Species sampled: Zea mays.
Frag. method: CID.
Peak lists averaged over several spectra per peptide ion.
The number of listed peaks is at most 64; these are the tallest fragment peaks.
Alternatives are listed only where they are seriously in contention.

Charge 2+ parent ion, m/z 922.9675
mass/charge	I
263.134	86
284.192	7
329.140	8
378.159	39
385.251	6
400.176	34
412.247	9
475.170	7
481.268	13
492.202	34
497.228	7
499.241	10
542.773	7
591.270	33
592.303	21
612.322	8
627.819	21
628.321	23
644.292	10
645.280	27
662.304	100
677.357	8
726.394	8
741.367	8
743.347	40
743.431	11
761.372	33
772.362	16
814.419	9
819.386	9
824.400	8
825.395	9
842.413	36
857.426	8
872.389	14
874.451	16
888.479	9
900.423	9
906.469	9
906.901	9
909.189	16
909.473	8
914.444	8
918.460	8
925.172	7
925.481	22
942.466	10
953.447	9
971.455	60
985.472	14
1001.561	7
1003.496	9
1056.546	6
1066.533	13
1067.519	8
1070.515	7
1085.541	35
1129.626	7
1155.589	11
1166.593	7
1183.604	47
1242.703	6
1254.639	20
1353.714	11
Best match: VALQSEDVELVAVNDPF, 0.99
Mods: none; Elemental formula: C82H129N19O29; Calculated mass: 1843.9204 Da
Fragment assignments: [(263.13, "y2"), (284.19, "b3"), (329.14, "internal VND"), (378.16, "y3"), (400.18, "internal AVND"), (412.25, "b4"), (481.27, "b5-H2O"), (492.20, "y4"), (591.27, "y5"), (628.32, "b6"), (644.29, "y6-H2O"), (645.28, "y6-NH3"), (662.30, "y6"), (743.35, "b7"), (761.37, "y7"), (814.42, "a8"), (824.40, "b8-H2O"), (842.41, "b8"), (857.43, "y8-NH3"), (874.45, "y8"), (914.44, "prec-NH3^2"), (953.45, "b9-H2O"), (971.46, "b9"), (1003.50, "y9"), (1066.53, "b10-H2O"), (1067.52, "b10-NH3"), (1085.54, "y10-NH3"), (1183.60, "b11"), (1254.64, "b12"), (1353.71, "b13")]